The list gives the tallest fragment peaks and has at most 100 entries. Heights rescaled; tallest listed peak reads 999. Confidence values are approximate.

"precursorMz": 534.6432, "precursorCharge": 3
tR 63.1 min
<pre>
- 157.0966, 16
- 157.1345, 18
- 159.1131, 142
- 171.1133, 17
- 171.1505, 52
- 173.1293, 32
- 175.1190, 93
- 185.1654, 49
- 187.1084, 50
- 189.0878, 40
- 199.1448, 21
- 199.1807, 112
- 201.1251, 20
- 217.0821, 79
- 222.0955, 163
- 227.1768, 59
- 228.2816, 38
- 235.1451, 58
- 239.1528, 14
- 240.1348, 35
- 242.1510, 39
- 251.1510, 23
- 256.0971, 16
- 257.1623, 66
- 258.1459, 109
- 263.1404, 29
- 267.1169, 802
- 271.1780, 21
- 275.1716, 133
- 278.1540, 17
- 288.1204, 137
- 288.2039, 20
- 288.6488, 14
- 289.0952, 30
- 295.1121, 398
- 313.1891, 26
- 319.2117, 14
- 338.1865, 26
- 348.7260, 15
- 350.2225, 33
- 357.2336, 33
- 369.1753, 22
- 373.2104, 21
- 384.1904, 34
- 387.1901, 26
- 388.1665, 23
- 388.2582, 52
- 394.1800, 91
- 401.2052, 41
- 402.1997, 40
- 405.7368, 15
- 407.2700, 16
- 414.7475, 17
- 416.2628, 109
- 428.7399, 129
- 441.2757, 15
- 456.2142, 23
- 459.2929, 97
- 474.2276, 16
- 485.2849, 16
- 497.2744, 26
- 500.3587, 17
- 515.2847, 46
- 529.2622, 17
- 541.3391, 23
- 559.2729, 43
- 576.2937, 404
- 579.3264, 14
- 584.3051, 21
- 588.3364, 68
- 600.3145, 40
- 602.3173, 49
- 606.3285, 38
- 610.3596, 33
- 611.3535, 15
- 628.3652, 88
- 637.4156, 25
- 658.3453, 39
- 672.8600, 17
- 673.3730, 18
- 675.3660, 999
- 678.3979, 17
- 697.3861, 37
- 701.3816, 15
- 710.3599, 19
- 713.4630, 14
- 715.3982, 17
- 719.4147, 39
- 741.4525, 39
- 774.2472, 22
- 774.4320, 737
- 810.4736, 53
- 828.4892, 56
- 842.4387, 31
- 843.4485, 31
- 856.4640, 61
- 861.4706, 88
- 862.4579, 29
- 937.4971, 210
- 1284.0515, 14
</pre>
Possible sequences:
1. LLKGESLSVSEAIQK (99%)
Modifications: none; Molecular formula: C70H124N18O24; Monoisotopic mass: 1600.9036 Da; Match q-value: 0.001; Neutral mass: 1600.908 Da; Order taken from the database: K3-E5, Q14-K15
Identified fragments: [(275.1716, "y2"), (388.2582, "y3"), (459.2929, "y4"), (588.3364, "y5"), (675.3660, "y6"), (338.1865, "y6²⁺"), (774.4320, "y7"), (861.4706, "y8"), (227.1768, "b2"), (541.3391, "b5"), (628.3652, "b6"), (741.4525, "b7"), (828.4892, "b8"), (414.7475, "b8²⁺"), (257.1623, "y2-H2O"), (258.1459, "y2-NH3"), (658.3453, "y6-NH3"), (843.4485, "y8-H2O"), (610.3596, "b6-H2O"), (810.4736, "b8-H2O"), (405.7368, "b8-H2O²⁺"), (719.4147, "b14-H2O²⁺"), (199.1807, "a2"), (288.1204, "internal-SEA"), (313.1891, "internal-AIQ"), (387.1901, "internal-GESL"), (401.2052, "internal-SEAI"), (402.1997, "internal-KGES")]
Likely co-fragmented peptide: MYVVC(+57.02)GAIR, charge 2, m/z 534.77; its peaks: y1 175.1190, y2 288.2039, b2 295.1121, b3 394.1800, y4 416.2628, y5 576.2937, y8 937.4971

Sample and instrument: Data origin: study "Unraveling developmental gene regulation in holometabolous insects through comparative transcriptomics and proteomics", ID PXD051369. Sampled organism(s): Bombyx mori. The sample: material: whole animal; time: pupa, day 3 post-pupation; stage: pupa. Digested with trypsin. Acquisition details: instrument Orbitrap Exploris 480, fragmentation HCD.